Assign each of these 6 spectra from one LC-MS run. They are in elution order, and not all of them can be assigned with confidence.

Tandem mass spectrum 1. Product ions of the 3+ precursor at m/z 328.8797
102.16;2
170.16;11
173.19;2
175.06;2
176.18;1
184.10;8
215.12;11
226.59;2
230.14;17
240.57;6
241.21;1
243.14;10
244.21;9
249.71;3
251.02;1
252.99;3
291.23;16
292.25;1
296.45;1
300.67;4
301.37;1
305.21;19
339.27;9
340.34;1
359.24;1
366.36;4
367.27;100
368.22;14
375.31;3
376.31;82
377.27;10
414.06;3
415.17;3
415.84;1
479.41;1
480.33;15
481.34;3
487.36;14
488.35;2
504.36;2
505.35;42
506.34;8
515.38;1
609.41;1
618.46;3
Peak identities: -
Rank 1: no reliable match

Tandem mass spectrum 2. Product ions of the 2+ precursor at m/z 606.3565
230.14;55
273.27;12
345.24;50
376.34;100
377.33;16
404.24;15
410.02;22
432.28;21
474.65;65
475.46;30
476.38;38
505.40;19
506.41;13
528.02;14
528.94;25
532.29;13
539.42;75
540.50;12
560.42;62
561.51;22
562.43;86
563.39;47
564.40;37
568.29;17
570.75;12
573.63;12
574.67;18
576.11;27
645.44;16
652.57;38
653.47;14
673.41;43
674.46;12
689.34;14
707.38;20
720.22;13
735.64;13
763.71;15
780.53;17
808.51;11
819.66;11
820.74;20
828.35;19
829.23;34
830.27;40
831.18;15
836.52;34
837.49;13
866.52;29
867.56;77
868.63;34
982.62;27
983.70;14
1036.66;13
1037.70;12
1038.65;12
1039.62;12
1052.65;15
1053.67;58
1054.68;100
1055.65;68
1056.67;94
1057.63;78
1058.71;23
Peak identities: -
Rank 1: none found

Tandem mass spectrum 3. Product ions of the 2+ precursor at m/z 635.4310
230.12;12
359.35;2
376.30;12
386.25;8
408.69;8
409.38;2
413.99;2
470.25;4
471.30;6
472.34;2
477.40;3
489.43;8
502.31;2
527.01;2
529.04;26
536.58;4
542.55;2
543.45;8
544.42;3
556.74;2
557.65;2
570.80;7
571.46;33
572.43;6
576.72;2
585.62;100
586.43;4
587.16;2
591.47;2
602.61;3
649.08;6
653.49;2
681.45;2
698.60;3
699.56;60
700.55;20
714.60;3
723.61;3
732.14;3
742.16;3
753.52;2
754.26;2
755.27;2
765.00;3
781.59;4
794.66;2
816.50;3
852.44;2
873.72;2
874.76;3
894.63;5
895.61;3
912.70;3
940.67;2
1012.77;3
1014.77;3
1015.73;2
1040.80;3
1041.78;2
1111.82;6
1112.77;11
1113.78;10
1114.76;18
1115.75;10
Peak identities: 376.30: y1; 489.43: y2; 543.45: a3; 571.46: b3; 572.43: b3 13C; 586.43: y3; 699.56: y4; 700.55: y4 13C; 753.52: a5; 781.59: b5
Rank 1: (+229.16)-EVILPIK(+229.16)
Chance of being right: 0.60
Other possibilities: anything else - 0.40

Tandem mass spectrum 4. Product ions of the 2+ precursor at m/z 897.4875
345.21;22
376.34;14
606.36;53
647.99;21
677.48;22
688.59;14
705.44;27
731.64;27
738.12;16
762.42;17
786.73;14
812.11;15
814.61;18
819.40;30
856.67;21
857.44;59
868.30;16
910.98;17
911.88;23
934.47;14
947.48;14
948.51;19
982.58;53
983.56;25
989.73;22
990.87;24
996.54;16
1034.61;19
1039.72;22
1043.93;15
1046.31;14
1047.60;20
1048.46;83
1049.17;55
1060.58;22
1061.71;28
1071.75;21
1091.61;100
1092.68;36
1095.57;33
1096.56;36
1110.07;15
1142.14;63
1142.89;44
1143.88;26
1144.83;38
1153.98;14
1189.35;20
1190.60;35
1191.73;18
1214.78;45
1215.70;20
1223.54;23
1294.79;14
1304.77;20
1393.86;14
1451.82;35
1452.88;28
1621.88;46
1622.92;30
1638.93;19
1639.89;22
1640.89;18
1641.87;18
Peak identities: -
Rank 1: no confident match

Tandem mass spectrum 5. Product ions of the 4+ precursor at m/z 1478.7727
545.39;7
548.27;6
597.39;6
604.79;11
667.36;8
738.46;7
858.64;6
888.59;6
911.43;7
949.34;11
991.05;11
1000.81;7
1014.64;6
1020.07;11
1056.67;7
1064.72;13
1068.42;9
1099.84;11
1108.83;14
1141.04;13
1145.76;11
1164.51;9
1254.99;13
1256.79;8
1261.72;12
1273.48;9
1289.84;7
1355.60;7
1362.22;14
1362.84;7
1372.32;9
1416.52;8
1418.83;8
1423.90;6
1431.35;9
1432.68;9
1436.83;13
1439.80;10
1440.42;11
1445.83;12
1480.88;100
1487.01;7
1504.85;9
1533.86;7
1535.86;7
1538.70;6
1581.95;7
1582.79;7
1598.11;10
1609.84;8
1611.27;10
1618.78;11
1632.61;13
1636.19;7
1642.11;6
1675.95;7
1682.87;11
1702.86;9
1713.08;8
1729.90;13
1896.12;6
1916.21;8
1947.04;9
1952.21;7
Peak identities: -
Rank 1: unknown

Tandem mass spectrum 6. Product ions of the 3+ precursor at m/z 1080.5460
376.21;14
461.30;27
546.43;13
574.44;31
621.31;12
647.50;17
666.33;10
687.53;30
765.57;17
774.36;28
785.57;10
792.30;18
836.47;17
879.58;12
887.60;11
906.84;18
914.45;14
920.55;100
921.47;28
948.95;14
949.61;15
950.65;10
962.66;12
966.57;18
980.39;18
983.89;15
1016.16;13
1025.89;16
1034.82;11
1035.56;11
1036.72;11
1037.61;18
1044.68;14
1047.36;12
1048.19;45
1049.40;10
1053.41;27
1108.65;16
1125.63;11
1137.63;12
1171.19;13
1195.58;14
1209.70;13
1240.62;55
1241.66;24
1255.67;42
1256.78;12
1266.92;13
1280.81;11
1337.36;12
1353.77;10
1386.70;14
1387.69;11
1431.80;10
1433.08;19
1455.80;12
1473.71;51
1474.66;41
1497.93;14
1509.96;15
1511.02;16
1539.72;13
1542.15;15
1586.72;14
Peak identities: -
Rank 1: unassigned

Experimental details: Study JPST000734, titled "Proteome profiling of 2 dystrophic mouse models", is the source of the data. Origin (species): Mus musculus. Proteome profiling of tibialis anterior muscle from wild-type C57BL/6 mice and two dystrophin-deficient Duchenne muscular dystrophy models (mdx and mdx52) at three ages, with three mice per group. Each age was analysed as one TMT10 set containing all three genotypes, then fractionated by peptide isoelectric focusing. Experimental condition: strain: C57BL/6 background; material: tibialis anterior muscle; health: mixed: healthy and Duchenne muscular dystrophy models; time: 80 weeks of age; multiplexed genotypes: wild type, mdx, mdx52 (3 mice each). The protease used was trypsin. Mass spectrometer: Q Exactive. Fragmentation method: CID. Fragment masses are of low resolution, good to about 0.5 m/z.